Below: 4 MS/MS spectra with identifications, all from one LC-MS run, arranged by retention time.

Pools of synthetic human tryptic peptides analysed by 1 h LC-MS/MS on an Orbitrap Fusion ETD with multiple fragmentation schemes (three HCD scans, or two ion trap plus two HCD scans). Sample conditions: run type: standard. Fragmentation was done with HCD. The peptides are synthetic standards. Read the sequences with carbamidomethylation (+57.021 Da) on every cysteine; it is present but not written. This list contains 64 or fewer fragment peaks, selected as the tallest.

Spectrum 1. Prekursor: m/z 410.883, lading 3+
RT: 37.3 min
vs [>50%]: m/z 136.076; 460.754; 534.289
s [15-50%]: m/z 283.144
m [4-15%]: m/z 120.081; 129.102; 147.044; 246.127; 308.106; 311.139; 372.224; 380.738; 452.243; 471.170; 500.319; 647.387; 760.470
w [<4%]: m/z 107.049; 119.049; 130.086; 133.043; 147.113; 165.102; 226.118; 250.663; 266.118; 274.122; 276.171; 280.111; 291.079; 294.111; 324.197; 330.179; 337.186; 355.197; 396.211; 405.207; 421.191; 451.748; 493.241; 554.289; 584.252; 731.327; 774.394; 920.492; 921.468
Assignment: YFCLFKPQK (almost certain, 99%)
Cleavages seen: 7 of 8
Interpreted peaks:
120.08	imm F
129.10	y1-18
130.09	y1-17
133.04	imm C(cam)
136.08	imm Y
147.11	y1
226.12	internal PQ
246.13	internal CL-28
250.66	y4^2
274.12	internal CL
276.17	internal FK
280.11	internal FC-28
283.14	a2
308.11	internal FC
311.14	b2
324.20	y5^2
355.20	y3-17
372.22	y3
380.74	y6^2
405.21	precursor-17^3
421.19	internal FCL
452.24	y7-17^2
460.75	y7^2
471.17	b3
500.32	y4
534.29	y8^2
584.25	b4
647.39	y5
731.33	b5
760.47	y6

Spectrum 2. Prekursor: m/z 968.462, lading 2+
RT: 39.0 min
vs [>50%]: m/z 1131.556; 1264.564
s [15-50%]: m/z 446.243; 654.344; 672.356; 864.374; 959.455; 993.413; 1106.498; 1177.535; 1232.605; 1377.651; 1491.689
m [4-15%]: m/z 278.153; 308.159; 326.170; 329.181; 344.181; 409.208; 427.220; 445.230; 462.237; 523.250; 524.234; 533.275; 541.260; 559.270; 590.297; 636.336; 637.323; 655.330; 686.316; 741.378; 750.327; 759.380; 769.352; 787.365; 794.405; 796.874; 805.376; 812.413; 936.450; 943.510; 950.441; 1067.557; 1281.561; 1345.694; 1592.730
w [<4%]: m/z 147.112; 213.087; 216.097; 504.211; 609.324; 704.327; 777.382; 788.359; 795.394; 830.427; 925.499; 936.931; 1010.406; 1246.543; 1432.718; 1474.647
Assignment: ETLTNISALENCGSPAMK (almost certain, 99%)
Cleavages seen: 14 of 17
Interpreted peaks:
147.11	y1
213.09	b2-18
216.10	internal TN
278.15	y2
326.17	b3-18
329.18	internal LTN
344.18	b3
427.22	b4-18
445.23	b4
446.24	y4
533.28	y5
541.26	b5-18
559.27	b5
590.30	y6
654.34	b6-18
655.33	b6-17
672.36	b6
741.38	b7-18
750.33	y7
788.36	y15-17^2
796.87	y15^2
812.41	b8-18
830.43	b8
864.37	y8
925.50	b9-18
943.51	b9
959.46	precursor-18^2
993.41	y9
1106.50	y10
1177.54	y11
1246.54	y12-18
1264.56	y12
1377.65	y13
1491.69	y14
1592.73	y15

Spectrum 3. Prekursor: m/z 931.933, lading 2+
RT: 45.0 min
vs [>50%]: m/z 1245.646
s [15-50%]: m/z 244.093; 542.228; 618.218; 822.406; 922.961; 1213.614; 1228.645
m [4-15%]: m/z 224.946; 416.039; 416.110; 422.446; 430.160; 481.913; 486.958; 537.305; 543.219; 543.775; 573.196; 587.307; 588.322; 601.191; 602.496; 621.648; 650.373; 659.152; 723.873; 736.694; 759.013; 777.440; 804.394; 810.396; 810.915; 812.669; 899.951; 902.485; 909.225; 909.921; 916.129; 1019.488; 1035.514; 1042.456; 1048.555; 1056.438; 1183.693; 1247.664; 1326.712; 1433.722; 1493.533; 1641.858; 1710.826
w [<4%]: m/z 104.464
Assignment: NEADGMPINVGDGGLFEK (highly likely, 90%)
Cleavages seen: 5 of 17
Interpreted peaks:
244.09	b2
430.16	b4
601.19	b6-17
618.22	b6
804.39	y8-18
810.40	y16^2
822.41	y8
1035.51	y10
1228.65	y12-17
1245.65	y12
1433.72	y14

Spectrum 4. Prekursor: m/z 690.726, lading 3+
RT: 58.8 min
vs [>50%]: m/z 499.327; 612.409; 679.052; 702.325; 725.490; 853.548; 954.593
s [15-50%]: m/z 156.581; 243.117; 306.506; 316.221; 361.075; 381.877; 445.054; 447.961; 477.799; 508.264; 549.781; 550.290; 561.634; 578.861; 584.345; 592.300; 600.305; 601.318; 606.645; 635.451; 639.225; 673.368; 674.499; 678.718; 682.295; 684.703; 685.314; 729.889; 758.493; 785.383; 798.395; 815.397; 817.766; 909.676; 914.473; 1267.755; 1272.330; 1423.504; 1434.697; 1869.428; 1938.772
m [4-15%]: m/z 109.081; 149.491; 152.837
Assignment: TNCVNILVTTTQLIPALAK (highly likely, 90%)
Cleavages seen: 8 of 18
Interpreted peaks:
477.80	y9^2
499.33	y5
578.86	y11^2
612.41	y6
702.33	b6
725.49	y7
798.40	b7-17
815.40	b7
853.55	y8
914.47	b8
954.59	y9